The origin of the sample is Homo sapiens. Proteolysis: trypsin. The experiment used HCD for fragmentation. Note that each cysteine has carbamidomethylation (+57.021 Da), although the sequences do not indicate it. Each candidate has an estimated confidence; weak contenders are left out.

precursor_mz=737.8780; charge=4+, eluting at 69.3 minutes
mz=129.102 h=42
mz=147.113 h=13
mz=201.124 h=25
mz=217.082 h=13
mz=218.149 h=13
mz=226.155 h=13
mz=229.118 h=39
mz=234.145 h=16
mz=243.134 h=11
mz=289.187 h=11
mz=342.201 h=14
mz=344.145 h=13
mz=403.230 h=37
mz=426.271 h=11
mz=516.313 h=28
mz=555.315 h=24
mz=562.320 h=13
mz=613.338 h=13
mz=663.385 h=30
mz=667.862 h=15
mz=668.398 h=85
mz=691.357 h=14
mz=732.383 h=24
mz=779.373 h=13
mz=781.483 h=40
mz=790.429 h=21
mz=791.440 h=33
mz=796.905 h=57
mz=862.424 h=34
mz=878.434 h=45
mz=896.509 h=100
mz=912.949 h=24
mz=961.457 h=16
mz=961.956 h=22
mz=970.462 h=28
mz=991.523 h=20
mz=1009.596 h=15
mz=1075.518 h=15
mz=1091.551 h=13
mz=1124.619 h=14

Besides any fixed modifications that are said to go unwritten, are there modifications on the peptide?
No reportable modification.

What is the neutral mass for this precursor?
2947.483 Da, i.e. (m/z − 1.00728) × 4.

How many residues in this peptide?
26 residues in total.

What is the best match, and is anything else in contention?
KPTVELLDLDTMEESSEIKVETNISK (confidence 99%)

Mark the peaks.
147.11 [y1 +K] | 234.15 [y2 +S] | 562.32 [y5 +TNI] | 691.36 [y6 +E] | 790.43 [y7 +V] | 516.31 [y9++ +IK] | 667.86 [y12++ +SSE] | 732.38 [y13++ +E] | 796.91 [y14++ +E] | 862.42 [y15++ +M] | 912.95 [y16++ +T] | 970.46 [y17++ +D] | 226.16 [b2 +KP] | 426.27 [b4 +TV] | 555.32 [b5 +E] | 668.40 [b6 +L] | 781.48 [b7 +L] | 896.51 [b8 +D] | 1009.60 [b9 +L] | 1124.62 [b10 +D] | 613.34 [b11++ +T] | 129.10 [y1-H2O] | 961.46 [y17-H2O++] | 961.96 [y17-NH3++] | 1075.52 [y19-H2O++] | 201.12 [int. TV] | 217.08 [int. DT] | 229.12 [int. VE] | 243.13 [int. EL] | 342.20 [int. VEL] | 344.15 [int. DLD]

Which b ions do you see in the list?
b2, b4, b5, b6, b7, b8, b9, b10 and b11.

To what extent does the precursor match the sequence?
The m/z should be 737.8810 in theory, so the error is -4.0 ppm.

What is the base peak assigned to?
Ion b8 is the peak at m/z 896.509: the first 8 residues (KPTVELLD), charge 1+.

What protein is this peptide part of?
Urea transporter 2 (SLC14A2, Q15849), residues 513 to 538.